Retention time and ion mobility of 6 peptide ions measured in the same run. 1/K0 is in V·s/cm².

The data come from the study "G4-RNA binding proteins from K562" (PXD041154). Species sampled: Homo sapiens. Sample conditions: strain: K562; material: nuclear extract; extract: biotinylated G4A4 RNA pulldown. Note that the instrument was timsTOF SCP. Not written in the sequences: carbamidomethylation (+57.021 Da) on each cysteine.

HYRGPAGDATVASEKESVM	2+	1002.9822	15.5	1.119
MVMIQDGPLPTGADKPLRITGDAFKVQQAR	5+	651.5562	29.1	0.943
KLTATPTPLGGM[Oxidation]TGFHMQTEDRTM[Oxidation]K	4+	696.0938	18.6	0.950
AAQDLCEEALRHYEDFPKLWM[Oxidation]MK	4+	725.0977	35.9	0.932
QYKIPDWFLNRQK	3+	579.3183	29.0	0.853
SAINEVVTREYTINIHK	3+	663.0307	24.6	0.919